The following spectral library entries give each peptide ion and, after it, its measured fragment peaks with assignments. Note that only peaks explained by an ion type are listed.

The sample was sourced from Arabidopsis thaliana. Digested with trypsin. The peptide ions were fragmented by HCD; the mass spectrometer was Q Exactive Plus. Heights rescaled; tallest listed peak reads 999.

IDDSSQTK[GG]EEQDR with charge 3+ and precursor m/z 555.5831
101.072[339] immonium Q,
102.056[149] immonium E,
175.119[620] y1,
201.123[882] a2,
229.119[408] b2,
231.060[203] int. DD,
290.146[182] y2,
418.205[386] y3,
459.726[176] y6++,
510.239[171] y7++,
547.248[486] y4,
676.293[999] y5,
710.300[218] y11-NH3++,
767.328[224] y12-H2O++,
767.811[188] y12-NH3++,
776.330[888] y12++,
918.424[464] y6,
1019.484[743] y7,
1147.525[206] y8
Assignment confidence: confident